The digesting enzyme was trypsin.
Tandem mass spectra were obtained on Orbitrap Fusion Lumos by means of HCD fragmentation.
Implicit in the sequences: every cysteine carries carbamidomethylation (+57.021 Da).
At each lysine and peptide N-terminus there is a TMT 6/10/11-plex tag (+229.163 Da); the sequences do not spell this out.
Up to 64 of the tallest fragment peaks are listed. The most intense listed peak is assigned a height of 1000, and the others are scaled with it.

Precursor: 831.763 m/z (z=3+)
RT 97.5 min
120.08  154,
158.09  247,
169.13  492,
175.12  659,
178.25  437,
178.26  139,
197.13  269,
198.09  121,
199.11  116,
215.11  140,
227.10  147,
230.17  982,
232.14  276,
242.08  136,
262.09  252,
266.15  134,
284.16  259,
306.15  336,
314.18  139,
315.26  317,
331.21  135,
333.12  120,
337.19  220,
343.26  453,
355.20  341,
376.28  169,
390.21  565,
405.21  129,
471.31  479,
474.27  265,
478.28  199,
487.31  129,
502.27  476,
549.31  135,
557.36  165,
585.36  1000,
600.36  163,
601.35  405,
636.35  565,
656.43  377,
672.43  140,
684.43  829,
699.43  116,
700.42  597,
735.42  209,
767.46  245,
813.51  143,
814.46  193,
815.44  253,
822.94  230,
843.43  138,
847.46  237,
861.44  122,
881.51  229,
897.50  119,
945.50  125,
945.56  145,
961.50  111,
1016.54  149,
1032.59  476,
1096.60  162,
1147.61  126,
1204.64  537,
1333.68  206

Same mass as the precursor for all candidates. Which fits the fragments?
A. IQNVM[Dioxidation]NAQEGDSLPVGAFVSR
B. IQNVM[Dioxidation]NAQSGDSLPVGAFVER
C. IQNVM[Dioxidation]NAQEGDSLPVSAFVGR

C, IQNVM[Dioxidation]NAQEGDSLPVSAFVGR. Matched ions (b and y): 14 for A, 8 for B and 18 for C.

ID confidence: strong
Matched peaks: 175.12 y1, 232.14 y2, 331.21 y3, 478.28 y4, 549.31 y5, 636.35 y6, 735.42 y7, 945.56 y9, 1032.59 y10, 1147.61 y11, 1204.64 y12, 1333.68 y13, 343.26 b1, 471.31 b2, 585.36 b3, 684.43 b4, 847.46 b5, 961.50 b6, 158.09 y1-17, 215.11 y2-17, 314.18 y3-17, 814.46 y8-18, 815.44 y8-17, 315.26 a1, 557.36 a3, 656.43 a4, 169.13 internal-PV-28, 197.13 internal-PV, 266.15 internal-PVS-18, 284.16 internal-PVS, 306.15 internal-SAF, 355.20 internal-PVSA, 405.21 internal-VSAF, 502.27 internal-PVSAF, 120.08 F immonium, 230.17 cleaved tag